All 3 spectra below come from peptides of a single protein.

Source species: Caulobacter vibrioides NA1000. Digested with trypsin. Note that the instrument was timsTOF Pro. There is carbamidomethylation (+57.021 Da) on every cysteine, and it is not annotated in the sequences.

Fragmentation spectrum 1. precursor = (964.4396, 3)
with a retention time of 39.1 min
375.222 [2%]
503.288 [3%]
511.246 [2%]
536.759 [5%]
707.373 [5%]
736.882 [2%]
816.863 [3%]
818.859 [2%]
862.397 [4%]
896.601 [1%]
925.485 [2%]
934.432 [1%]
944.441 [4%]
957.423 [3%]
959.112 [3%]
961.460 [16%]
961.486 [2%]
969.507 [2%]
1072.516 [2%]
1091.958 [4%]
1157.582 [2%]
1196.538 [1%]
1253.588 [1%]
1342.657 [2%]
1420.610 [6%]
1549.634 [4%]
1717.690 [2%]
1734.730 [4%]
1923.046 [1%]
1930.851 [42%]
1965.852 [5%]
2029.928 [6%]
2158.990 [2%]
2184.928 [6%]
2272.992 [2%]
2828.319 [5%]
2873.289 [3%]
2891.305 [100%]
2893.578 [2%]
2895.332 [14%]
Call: FKDEVNEVPVGQECGMM(+15.99)FAGFQDIK
Match probability: 0.98
Matched peaks:
375.222 [2%] "y3"
503.288 [3%] "y4"
511.246 [2%] "n/a"
536.759 [5%] "y9++"
707.373 [5%] "y6"
736.882 [2%] "n/a"
816.863 [3%] "n/a"
818.859 [2%] "n/a"
862.397 [4%] "b7"
896.601 [1%] "n/a"
925.485 [2%] "y8"
934.432 [1%] "n/a"
944.441 [4%] "b8-NH3"
957.423 [3%] "y17-NH3++"
959.112 [3%] "n/a"
961.460 [16%] "b8"
961.486 [2%] "n/a"
969.507 [2%] "n/a"
1072.516 [2%] "y9"
1091.958 [4%] "n/a"
1157.582 [2%] "b10"
1196.538 [1%] "n/a"
1253.588 [1%] "n/a"
1342.657 [2%] "b12"
1420.610 [6%] "y12"
1549.634 [4%] "y13"
1717.690 [2%] "y15-NH3"
1734.730 [4%] "y15"
1923.046 [1%] "n/a"
1930.851 [42%] "y17"
1965.852 [5%] "n/a"
2029.928 [6%] "y18"
2158.990 [2%] "y19"
2184.928 [6%] "b19"
2272.992 [2%] "y20"
2828.319 [5%] "n/a"
2873.289 [3%] "n/a"
2891.305 [100%] "prec"
2893.578 [2%] "n/a"
2895.332 [14%] "n/a"

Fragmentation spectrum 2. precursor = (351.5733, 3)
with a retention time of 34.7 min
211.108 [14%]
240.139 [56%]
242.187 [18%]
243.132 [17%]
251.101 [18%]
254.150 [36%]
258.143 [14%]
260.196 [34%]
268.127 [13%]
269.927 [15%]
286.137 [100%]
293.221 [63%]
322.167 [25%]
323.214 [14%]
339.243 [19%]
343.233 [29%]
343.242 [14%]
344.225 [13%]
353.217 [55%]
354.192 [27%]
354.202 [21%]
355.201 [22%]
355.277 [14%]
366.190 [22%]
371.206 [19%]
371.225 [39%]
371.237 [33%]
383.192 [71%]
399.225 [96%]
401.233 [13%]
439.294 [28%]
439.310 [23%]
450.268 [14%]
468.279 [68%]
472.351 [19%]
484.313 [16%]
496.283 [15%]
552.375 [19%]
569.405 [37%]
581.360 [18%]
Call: LKELPLVIK
Match probability: 0.98
Matched peaks:
211.108 [14%] "n/a"
240.139 [56%] "n/a"
242.187 [18%] "b2"
243.132 [17%] "n/a"
251.101 [18%] "n/a"
254.150 [36%] "n/a"
258.143 [14%] "n/a"
260.196 [34%] "y2"
268.127 [13%] "n/a"
269.927 [15%] "n/a"
286.137 [100%] "n/a"
293.221 [63%] "n/a"
322.167 [25%] "n/a"
323.214 [14%] "n/a"
339.243 [19%] "n/a"
343.233 [29%] "a3"
343.242 [14%] "n/a"
344.225 [13%] "n/a"
353.217 [55%] "b3-H2O"
354.192 [27%] "n/a"
354.202 [21%] "b3-NH3"
355.201 [22%] "n/a"
355.277 [14%] "n/a"
366.190 [22%] "n/a"
371.206 [19%] "n/a"
371.225 [39%] "b3"
371.237 [33%] "n/a"
383.192 [71%] "n/a"
399.225 [96%] "n/a"
401.233 [13%] "n/a"
439.294 [28%] "n/a"
439.310 [23%] "n/a"
450.268 [14%] "n/a"
468.279 [68%] "internal KELP"
472.351 [19%] "y4"
484.313 [16%] "b4"
496.283 [15%] "n/a"
552.375 [19%] "y5-NH3"
569.405 [37%] "y5"
581.360 [18%] "b5"

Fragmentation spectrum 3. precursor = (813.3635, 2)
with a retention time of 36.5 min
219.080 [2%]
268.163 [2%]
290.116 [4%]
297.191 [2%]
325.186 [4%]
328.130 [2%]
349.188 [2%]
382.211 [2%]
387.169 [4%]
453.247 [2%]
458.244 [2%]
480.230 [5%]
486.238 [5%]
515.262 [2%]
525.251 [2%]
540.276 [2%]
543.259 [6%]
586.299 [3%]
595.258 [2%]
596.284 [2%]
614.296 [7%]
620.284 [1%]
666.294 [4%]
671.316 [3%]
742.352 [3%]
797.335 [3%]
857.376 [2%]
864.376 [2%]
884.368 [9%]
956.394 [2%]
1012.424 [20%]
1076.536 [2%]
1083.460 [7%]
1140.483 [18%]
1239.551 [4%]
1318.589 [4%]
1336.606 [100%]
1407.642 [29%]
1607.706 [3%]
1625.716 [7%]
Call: SMAPVGAGASMADMMAK
Match probability: 0.99
Matched peaks:
219.080 [2%] "b2"
268.163 [2%] "n/a"
290.116 [4%] "b3"
297.191 [2%] "n/a"
325.186 [4%] "internal APVG"
328.130 [2%] "n/a"
349.188 [2%] "y3"
382.211 [2%] "internal PVGAG"
387.169 [4%] "b4"
453.247 [2%] "internal PVGAGA"
458.244 [2%] "a5"
480.230 [5%] "y4"
486.238 [5%] "b5"
515.262 [2%] "a6"
525.251 [2%] "b6-H2O"
540.276 [2%] "n/a"
543.259 [6%] "b6"
586.299 [3%] "a7"
595.258 [2%] "y5"
596.284 [2%] "b7-H2O"
614.296 [7%] "b7"
620.284 [1%] "y13++"
666.294 [4%] "y6"
671.316 [3%] "b8"
742.352 [3%] "b9"
797.335 [3%] "y7"
857.376 [2%] "n/a"
864.376 [2%] "n/a"
884.368 [9%] "y8"
956.394 [2%] "n/a"
1012.424 [20%] "y10"
1076.536 [2%] "n/a"
1083.460 [7%] "y11"
1140.483 [18%] "y12"
1239.551 [4%] "y13"
1318.589 [4%] "y14-H2O"
1336.606 [100%] "y14"
1407.642 [29%] "y15"
1607.706 [3%] "n/a"
1625.716 [7%] "prec"

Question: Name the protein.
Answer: Translation initiation factor IF-2 (infB, Q9AC25).

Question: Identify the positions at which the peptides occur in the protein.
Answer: SMAPVGAGASMADMMAK (782-798), LKELPLVIK (804-812), FKDEVNEVPVGQECGMMFAGFQDIK (967-991).

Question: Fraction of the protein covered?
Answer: 51 of 1009 residues covered (5%).